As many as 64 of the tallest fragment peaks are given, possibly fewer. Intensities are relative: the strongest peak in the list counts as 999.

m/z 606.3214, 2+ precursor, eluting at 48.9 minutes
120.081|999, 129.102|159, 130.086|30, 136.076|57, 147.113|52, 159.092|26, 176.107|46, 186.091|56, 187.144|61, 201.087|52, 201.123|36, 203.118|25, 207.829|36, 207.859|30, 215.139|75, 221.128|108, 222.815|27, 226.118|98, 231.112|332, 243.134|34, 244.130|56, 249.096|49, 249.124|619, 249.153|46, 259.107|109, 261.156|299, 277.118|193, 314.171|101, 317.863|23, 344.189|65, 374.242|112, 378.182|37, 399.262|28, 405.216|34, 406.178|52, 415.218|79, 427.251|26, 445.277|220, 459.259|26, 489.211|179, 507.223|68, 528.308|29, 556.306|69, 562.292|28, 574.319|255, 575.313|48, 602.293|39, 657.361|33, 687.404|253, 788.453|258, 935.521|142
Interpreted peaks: Imm-F (120.081); y1-18 (129.102); y1-17 (130.086); y1 (147.113); internal-TL-28 (187.144); internal-EA (201.087); internal-TL (215.139); internal-LE (243.134); y2-17 (244.130); a2 (249.124); b2-18 (259.107); y2 (261.156); b2 (277.118); internal-LEA (314.171); y3 (374.242); b3-18 (406.178); internal-TLEA (415.218); y4 (445.277); y8-18^2 (459.259); b4-18 (507.223); y5-18 (556.306); y5 (574.319); y6 (687.404); y7 (788.453); y8 (935.521)
Ranking:
1. EFFTLEAINK [very high]
Modified residues: none; Molecular formula: C57H86N12O17; Monoisotopic mass: 1210.6234 Da; Precursor neutral mass: 1210.628 Da; Order not shown by the fragments: E1-F2

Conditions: Digestion: trypsin. Instrument: Q Exactive, HCD.